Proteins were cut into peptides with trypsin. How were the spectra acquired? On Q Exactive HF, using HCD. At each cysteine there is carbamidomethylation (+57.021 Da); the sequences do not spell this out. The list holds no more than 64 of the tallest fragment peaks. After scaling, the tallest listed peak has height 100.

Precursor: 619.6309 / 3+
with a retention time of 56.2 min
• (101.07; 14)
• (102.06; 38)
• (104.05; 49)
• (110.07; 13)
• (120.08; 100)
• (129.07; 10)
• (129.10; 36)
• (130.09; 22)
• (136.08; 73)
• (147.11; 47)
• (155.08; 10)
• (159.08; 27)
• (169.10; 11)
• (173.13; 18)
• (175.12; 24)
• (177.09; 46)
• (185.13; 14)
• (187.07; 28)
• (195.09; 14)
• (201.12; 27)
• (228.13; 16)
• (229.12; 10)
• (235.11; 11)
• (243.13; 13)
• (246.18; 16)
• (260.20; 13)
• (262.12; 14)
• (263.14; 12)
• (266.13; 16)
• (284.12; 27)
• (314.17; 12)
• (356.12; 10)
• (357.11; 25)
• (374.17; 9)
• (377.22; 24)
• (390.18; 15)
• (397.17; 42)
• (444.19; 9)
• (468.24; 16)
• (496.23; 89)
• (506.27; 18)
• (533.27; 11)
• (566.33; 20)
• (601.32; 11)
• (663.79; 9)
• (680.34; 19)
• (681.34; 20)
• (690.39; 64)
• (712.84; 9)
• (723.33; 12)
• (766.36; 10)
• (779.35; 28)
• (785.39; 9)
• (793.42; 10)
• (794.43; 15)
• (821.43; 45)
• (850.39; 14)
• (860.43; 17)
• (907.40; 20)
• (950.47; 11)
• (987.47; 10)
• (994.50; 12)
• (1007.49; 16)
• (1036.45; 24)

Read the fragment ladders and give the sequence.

Charge 3+ and m/z 619.6309 put the neutral mass of the precursor at 1855.871 Da.

y ladder (C-terminus first), start = water + proton (19.018):
y1 147.11: +128.09 = K
y2 246.18: +99.07 = V
y3 377.22: +131.04 = M
y4 506.27: +129.05 = E
y6 690.39: +184.12 = a gap consistent with A + L/I
y7 821.43: +131.04 = M
y8 950.47: +129.04 = E
y9 1007.49: +57.02 = G
The whole peptide (MH+) lies 849.39 above the last y ion, matching unidentified residues

The b-ion series, read from the N-terminus, with a start of 1.007 (one proton):
b(n) 129.07: +128.06 = a gap consistent with Q, or A + G
b(n) 266.13: +137.06 = H
b(n) 397.17: +131.04 = M
b(n) 496.23: +99.06 = V
b(n) 779.35: +283.12 = a gap consistent with P + W
b(n) 850.39: +71.04 = A
b(n) 1036.45: +186.06 = a gap consistent with W, or A + D, or E + G

From these steps alone: [gap 128.06]HMV[gap 283.12]AGEM[gap 184.12]EMVK.

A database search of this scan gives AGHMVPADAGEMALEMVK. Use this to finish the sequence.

128.06 = AG (calculated 128.059)
283.12 = PAD (calculated 283.117)
184.12 = AL (calculated 184.121)
Its calculated mass is 1855.863 Da, and the precursor gives 1855.871.

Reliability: very high, 99%
Assignments: y_1 = 147.11, y_2 = 246.18, y_3 = 377.22, y_4 = 506.27, y_6 = 690.39, y_7 = 821.43, y_8 = 950.47, y_9 = 1007.49, b_2 = 129.07, b_3 = 266.13, b_4 = 397.17, b_5 = 496.23, b_8 = 779.35, b_8++ = 390.18, b_9 = 850.39, b_11 = 1036.45, y_1-H2O = 129.10, y_1-NH3 = 130.09, a_2 = 101.07, a_5 = 468.24, int(AD-CO) = 159.08, int(PA) = 169.10, int(AL) = 185.13, int(AD) = 187.07, int(GH) = 195.09, int(LE) = 243.13, int(PAD) = 284.12, int(ALE) = 314.17, int(LEM) = 374.17, imm(E) = 102.06, imm(M) = 104.05, imm(H) = 110.07